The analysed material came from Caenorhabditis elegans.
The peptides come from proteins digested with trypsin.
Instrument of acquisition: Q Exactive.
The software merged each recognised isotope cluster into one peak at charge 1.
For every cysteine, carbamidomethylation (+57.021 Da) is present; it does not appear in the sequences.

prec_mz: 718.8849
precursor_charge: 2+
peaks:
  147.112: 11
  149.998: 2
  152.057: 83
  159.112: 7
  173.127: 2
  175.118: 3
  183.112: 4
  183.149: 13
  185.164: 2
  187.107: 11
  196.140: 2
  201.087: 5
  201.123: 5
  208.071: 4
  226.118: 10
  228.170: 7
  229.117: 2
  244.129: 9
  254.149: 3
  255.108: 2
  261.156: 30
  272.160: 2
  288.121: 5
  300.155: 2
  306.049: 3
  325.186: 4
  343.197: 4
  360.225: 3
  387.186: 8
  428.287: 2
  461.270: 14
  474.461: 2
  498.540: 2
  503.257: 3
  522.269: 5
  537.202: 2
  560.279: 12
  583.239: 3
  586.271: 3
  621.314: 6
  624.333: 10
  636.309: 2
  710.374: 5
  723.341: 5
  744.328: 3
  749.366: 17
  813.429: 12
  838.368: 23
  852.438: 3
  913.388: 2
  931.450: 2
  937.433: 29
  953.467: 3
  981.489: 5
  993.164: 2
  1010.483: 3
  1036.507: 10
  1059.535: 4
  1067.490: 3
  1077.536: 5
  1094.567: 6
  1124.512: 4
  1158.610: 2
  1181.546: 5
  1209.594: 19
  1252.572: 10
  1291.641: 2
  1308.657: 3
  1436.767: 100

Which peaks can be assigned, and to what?
- y1, 147.11
- b2, 228.17
- y2-NH3, 244.13
- y2, 261.16
- b3-H2O, 325.19
- b3, 343.20
- y3, 360.23
- y4, 461.27
- y5, 624.33
- precursor-NH3++, 710.37
- b7, 813.43
- y7, 852.44
- y8, 981.49
- b9-H2O, 1059.54
- b9, 1077.54
- y9, 1094.57
- b10-H2O, 1158.61
- y10, 1209.59
- y11-NH3, 1291.64
- y11, 1308.66

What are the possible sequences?
1. KVDLEEVYTVNK: 0.99